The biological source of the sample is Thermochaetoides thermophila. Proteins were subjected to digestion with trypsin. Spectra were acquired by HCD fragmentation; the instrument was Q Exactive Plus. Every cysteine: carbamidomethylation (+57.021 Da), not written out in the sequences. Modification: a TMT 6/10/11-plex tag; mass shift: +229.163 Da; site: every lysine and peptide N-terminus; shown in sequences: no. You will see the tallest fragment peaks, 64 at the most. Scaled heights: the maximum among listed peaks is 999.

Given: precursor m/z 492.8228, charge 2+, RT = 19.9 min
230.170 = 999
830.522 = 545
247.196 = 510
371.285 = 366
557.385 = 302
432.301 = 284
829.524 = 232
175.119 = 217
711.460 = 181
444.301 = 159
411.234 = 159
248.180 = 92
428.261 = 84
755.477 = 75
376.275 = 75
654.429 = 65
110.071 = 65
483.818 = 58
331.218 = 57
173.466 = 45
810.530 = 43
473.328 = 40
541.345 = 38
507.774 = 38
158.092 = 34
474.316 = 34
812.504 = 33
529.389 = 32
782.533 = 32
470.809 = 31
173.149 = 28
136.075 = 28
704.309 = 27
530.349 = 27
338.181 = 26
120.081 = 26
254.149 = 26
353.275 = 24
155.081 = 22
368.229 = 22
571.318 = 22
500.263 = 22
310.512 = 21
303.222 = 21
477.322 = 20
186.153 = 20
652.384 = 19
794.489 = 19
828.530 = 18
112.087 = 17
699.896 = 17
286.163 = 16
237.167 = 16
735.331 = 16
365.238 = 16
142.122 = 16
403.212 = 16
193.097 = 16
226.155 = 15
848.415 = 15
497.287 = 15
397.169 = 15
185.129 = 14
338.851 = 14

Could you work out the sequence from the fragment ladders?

From precursor m/z 492.8228 and charge 2+, the neutral mass comes to 983.631 Da.

From the C-terminus, the y series, with water plus one proton (19.018) as its origin:
y1 175.119: +156.101 = R
y? 428.261: +253.142 = tentatively P + R, order unknown
y? 541.345: +113.084 = L/I
What is left from the last y ion to MH+: 443.29 = tentatively L/I + T, after taking off the terminal +229.16, order unknown

b ladder (N-terminus first), start = proton (1.007):
b1 331.218: +330.211 = T with the terminal +229.16
b2 444.301: +113.083 = L/I
b3 557.385: +113.084 = L/I
b5 711.460: +154.075 = tentatively G + P, order unknown
b6 810.530: +99.070 = V
Remainder from the last b ion to MH+ minus water: 156.10 = R

Sequence with mass gaps: TLL[gap 154.075]VR. L is written for L/I.

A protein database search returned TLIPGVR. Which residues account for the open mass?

154.075: PG, 154.074 by calculation
The peptide's calculated mass is 983.633 Da.

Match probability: 99%
Assignments: intact tag 230.170, b_3 557.385, y_1 175.119, b_5 711.460, b_2 444.301, y_4-NH3 411.234, y_4 428.261, parent-H2O 2+ 483.818, b_1 331.218, b_6 810.530, y_5 541.345, y_1-NH3 158.092, a_3 529.389, a_6 782.533, int. PGV 254.149, a_1 303.222, immonium R-NH3 112.087